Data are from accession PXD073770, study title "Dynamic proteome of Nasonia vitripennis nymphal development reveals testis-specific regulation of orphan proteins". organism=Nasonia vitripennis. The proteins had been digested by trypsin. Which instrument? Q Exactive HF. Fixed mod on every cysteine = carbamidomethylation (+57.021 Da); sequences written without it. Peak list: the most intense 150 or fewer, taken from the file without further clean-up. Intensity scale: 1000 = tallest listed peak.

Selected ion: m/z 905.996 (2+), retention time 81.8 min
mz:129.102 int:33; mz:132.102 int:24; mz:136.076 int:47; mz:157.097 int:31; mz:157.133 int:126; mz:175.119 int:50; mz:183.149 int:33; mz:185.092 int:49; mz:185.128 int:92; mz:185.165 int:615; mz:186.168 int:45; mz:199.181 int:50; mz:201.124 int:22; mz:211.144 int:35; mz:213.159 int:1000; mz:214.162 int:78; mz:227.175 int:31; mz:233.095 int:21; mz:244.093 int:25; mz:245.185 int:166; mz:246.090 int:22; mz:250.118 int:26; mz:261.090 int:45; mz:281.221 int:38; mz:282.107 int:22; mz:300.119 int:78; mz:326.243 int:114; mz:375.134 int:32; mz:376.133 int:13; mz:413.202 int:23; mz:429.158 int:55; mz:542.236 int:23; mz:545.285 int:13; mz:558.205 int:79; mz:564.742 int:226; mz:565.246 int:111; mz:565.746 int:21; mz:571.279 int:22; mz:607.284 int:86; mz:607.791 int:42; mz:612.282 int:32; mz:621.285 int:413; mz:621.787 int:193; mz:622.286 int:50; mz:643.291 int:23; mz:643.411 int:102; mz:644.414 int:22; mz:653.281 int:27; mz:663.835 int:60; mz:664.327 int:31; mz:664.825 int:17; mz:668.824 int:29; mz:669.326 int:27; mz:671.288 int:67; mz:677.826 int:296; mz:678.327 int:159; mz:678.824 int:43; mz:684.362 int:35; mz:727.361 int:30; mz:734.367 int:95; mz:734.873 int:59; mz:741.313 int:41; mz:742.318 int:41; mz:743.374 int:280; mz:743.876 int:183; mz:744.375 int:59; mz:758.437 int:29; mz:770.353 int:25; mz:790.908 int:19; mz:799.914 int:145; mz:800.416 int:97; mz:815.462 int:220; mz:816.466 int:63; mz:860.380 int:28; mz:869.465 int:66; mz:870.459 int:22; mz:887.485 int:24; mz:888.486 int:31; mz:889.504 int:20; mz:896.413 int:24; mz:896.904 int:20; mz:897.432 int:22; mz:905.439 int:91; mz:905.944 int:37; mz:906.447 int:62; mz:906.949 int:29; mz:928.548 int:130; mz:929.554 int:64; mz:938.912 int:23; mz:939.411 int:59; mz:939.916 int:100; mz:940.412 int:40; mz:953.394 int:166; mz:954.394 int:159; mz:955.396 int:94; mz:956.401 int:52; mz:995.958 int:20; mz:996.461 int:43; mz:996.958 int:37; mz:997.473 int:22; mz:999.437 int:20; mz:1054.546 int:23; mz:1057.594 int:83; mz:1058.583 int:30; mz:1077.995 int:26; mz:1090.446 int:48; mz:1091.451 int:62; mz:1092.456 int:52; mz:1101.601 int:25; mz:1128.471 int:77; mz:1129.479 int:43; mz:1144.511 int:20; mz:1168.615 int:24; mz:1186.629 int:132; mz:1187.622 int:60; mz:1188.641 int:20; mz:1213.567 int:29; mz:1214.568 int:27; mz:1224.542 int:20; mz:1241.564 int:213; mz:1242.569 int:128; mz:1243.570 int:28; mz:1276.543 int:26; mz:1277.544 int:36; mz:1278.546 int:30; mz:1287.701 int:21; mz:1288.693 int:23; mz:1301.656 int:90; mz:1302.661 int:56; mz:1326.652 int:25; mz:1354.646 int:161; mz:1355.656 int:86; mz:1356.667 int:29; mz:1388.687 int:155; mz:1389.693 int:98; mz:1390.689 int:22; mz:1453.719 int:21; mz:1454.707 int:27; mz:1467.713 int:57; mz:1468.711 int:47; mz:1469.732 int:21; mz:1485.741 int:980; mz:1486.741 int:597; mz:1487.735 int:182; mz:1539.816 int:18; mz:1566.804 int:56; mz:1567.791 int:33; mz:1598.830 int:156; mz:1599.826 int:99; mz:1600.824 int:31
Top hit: VILPSDEELGDREIII
Est. probability: 99%
Molecular formula: C80H135N19O28
Calculated mass: 1809.9724 Da
Explained intensity: 55%
From protein: NADH dehydrogenase [ubiquinone] 1 beta subcomplex subunit 11, mitochondrial (103317220, A0A7M7HF70)
Residues: 146-161
Taxon: Nasonia vitripennis
Precursor neutral mass: 1809.977 Da
Order taken from the database: V1-I2, R12-E13
Fragment matches: 213.159 (b2), 1485.741 (y13), 185.165 (a2), 1486.741 (y13 13C), 743.374 (y13²⁺), 815.462 (y7), 743.876 (y13²⁺ 13C), 1487.735 (y13 13C2), 245.185 (y2), 1598.830 (y14), 1388.687 (y12), 799.914 (y14²⁺), 1186.629 (y10), 928.548 (y8), 326.243 (b3), 643.411 (y5), 1599.826 (y14 13C), 1389.693 (y12 13C), 800.416 (y14²⁺ 13C), 734.367 (y13-H2O²⁺), 1301.656 (y11), 1057.594 (y9), 558.205 (internal-PSDEE), 300.119 (internal-PSD), 214.162 (b2 13C), 671.288 (internal-PSDEEL), 929.554 (y8 13C), 816.466 (y7 13C), 734.873 (y13-H2O²⁺ 13C), 744.375 (y13²⁺ 13C2), 1566.804 (b14), 1302.661 (y11 13C), 429.158 (internal-PSDE), 185.092 (internal-PS), 186.168 (a2 13C), 211.144 (internal-LP), 183.149 (internal-LP-CO), 227.175 (y2-H2O), 157.097 (internal-PS-CO), 1600.824 (y14 13C2), 727.361 (b13²⁺), 758.437 (y6), 132.102 (y1), 1168.615 (y10-H2O), 413.202 (internal-LPSD), 282.107 (internal-PSD-H2O), 644.414 (y5 13C), 1390.689 (y12 13C2), 1453.719 (b13), 790.908 (y14-H2O²⁺)